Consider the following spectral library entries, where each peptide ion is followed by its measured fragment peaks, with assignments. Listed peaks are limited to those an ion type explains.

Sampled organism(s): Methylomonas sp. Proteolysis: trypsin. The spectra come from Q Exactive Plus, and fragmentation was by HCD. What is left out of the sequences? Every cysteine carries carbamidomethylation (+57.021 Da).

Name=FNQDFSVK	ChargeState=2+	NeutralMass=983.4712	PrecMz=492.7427
|m/z|I|Annotation|
|---|---|---|
|120.0811|100.0|imm(F)|
|147.1129|14.2|y(1)+|
|217.0973|13.1|internal FS-H2O|
|333.2134|8.8|y(3)+|
|480.2815|8.7|y(4)+|
|130.0864|8.4|y(1)-NH3+|
|129.1025|7.9|y(1)-H2O+|
|246.1810|6.6|y(2)+|
|245.0921|5.9|b(2)-NH3+|
|595.3082|5.7|y(5)+|
|837.4120|5.7|y(7)+|
|706.3411|5.2|y(6)-NH3+|
|723.3674|4.3|y(6)+|
|820.3818|4.2|y(7)-NH3+|
|262.1190|4.2|b(2)+|
|243.1095|3.3|internal NQ|
|244.0922|3.2|internal QD|
|101.0714|3.1|imm(Q)|
|358.1346|2.6|internal NQD|
|235.1072|2.4|internal FS|
|332.1236|2.3|internal DFS-H2O|
|488.1806|1.8|b(4)-NH3+|
|350.1340|1.6|internal DFS|
|234.1234|1.6|a(2)+|
|705.3629|1.5|y(6)-H2O+|
|373.1518|1.4|b(3)-NH3+|
|505.2045|1.3|b(4)+|
|263.1030|1.3|internal DF|
|391.1617|1.2|internal QDF|
$$$$
Confidence: 0.99

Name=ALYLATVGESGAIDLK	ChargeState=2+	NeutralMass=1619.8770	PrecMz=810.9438
|m/z|I|Annotation|
|---|---|---|
|136.0758|100.0|imm(Y)|
|348.1919|58.4|b(3)+|
|889.4632|47.3|y(9)+|
|185.1286|30.9|b(2)+|
|157.1337|23.2|a(2)+|
|260.1968|22.4|y(2)+|
|277.1546|20.9|internal LY|
|375.2261|20.9|y(3)+|
|1160.6174|19.7|y(12)+|
|249.1597|19.2|internal LY-CO|
|1089.5781|19.1|y(11)+|
|129.1025|18.6|y(1)-H2O+|
|147.1130|18.1|y(1)+|
|988.5295|16.4|y(10)+|
|703.3984|16.4|y(7)+|
|130.0866|10.9|y(1)-NH3+|
|488.3073|10.7|y(4)+|
|832.4472|10.4|y(8)+|
|616.3683|10.2|y(6)+|
|461.2771|9.5|b(4)+|
|157.0972|8.4|internal VG|
|216.0978|7.8|internal SGA|
|187.0715|7.8|internal GE|
|159.0767|7.7|internal GE-CO|
$$$$
Confidence: 0.99

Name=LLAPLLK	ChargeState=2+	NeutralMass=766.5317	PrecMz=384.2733
|m/z|I|Annotation|
|---|---|---|
|199.1806|100.0|a(2)+|
|470.3338|62.4|y(4)+|
|260.1969|49.4|y(2)+|
|541.3710|48.9|y(5)+|
|211.1441|46.6|internal PL|
|282.1812|45.8|internal LAP|
|227.1755|31.0|b(2)+|
|169.0972|27.3|internal AP|
|129.1024|27.1|y(1)-H2O+|
|147.1128|25.9|y(1)+|
|395.2653|23.7|b(4)+|
|183.1494|22.4|internal PL-CO|
|324.2279|22.2|internal PLL|
|654.4547|20.6|y(6)+|
|367.2710|16.4|a(4)+|
|141.1022|14.1|internal AP-CO|
|130.0865|12.8|y(1)-NH3+|
|373.2813|10.1|y(3)+|
|157.1335|9.7|internal LA-CO|
|242.1866|8.4|y(2)-H2O+|
|185.1284|4.2|internal LA|
|235.6712|3.8|y(4)++|
|508.3487|3.6|b(5)+|
|480.3571|2.7|a(5)+|
|298.2129|1.9|b(3)+|
|452.3195|1.7|y(4)-H2O+|
|243.1701|1.6|y(2)-NH3+|
$$$$
Confidence: 0.90
Could also be: ILAPLLK (prob. 0.10)

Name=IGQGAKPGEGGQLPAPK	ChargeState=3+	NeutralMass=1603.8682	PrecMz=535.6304
|m/z|I|Annotation|
|---|---|---|
|129.1025|100.0|y(1)-H2O+|
|244.1656|73.4|y(2)+|
|1050.5575|51.6|y(11)+|
|412.2557|37.2|y(4)+|
|101.0715|24.3|imm(Q)|
|243.1089|19.2|internal GQG|
|226.1552|14.5|y(2)-H2O+|
|171.1128|13.8|b(2)+|
|186.0878|13.1|internal GQ|
|147.1128|9.7|y(1)+|
|767.4353|9.6|y(8)+|
|143.1180|9.2|a(2)+|
|746.4009|9.2|y(16)++|
|525.3408|9.0|y(5)+|
|953.5089|8.2|y(10)+|
|525.7828|7.5|y(11)++|
|314.1458|7.5|internal GQGA|
|315.2023|6.8|y(3)+|
|200.1393|6.5|internal AK|
|589.8307|6.4|y(12)++|
|284.1243|6.1|internal PGE|
|1080.5417|5.6|b(12)+|
|709.3765|5.5|y(15)-NH3++|
|257.1591|4.4|internal GAK|
|155.0810|4.1|internal PG|
|169.0975|4.0|internal PA|
|257.1245|3.8|internal QGA|
|130.0864|3.7|y(1)-NH3+|
|1063.5240|3.7|b(12)-NH3+|
|141.1025|3.6|internal PA-CO|
|653.8570|3.4|y(14)++|
|299.1712|3.1|b(3)+|
|129.0660|3.1|internal GA|
|341.1450|2.7|internal PGEG|
|935.4915|2.5|y(10)-H2O+|
|102.0556|2.5|imm(E)|
$$$$
Confidence: 0.99